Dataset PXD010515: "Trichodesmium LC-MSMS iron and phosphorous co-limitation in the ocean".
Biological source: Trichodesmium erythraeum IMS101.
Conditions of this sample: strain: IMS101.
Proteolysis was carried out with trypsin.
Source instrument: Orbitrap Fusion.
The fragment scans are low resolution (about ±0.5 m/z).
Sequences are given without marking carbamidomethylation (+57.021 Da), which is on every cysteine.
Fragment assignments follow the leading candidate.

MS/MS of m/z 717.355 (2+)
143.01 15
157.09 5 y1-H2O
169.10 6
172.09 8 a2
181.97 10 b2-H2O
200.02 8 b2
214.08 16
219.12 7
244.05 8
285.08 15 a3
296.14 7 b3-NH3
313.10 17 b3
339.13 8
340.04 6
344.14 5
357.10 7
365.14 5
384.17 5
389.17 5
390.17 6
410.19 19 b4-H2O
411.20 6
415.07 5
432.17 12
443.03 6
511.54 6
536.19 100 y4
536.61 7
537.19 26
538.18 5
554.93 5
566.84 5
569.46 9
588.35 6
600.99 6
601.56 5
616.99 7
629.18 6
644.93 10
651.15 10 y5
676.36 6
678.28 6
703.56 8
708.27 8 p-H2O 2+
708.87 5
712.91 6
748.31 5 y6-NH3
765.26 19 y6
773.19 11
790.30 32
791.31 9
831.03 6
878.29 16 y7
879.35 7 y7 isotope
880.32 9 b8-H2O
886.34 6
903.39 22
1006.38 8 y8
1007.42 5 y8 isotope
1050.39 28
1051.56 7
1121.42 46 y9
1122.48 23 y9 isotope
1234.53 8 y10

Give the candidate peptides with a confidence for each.
QALDQLNDPYTR
Chance of being right: 99%
Could also be: none

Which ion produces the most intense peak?
The ion at m/z 536.19 is y4, corresponding to the last 4 residues (PYTR), charge 1+.

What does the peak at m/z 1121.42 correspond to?
The m/z 1121.42 peak is y9, meaning the last 9 residues (DQLNDPYTR), charge 1+.

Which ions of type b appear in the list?
b2 and b3.

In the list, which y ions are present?
y4, y5, y6, y7, y8, y9 and y10.